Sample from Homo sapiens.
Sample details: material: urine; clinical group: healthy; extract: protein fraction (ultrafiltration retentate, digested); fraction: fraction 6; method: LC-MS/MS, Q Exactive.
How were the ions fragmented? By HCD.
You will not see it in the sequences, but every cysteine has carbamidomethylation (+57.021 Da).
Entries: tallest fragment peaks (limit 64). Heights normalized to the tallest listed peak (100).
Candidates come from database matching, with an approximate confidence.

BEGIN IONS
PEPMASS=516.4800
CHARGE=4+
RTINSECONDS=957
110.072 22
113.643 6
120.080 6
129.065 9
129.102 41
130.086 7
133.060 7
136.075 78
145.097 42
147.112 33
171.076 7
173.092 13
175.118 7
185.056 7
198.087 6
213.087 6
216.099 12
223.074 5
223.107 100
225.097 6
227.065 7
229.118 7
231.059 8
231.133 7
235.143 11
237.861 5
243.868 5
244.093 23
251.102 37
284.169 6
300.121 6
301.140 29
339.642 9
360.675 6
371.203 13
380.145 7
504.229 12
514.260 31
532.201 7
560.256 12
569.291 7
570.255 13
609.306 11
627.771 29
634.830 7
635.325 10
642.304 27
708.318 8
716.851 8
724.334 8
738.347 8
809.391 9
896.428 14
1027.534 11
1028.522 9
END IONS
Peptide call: SYETSQLDDQSAETHSHK, probability 0.99
Mods: none; Calculated monoisotopic mass: 2061.8876 Da; Mass error: +1.6 ppm; Explained intensity: 60%; Source protein: Osteopontin (SPP1, P10451); Order not fixed by the main ion series: S1-Y2, T4-L7, D9-Q10, T14-H15
Ion assignments: 147.112 = y1 | 284.169 = y2 | 371.203 = y3 | 609.306 = y5 | 738.347 = y6 | 809.391 = y7 | 896.428 = y8 | 570.255 = y10^2 | 627.771 = y11^2 | 251.102 = b2 | 380.145 = b3 | 129.102 = y1-H2O | 130.086 = y1-NH3 | 360.675 = y6-H2O^2 | 504.229 = y9-NH3^2 | 223.107 = a2 | 198.087 = internal-SQ-H2O | 216.099 = internal-SQ | 225.097 = internal-HS | 229.118 = internal-LD | 231.059 = internal-DD | 244.093 = internal-DQ | 110.072 = H immonium | 136.075 = Y immonium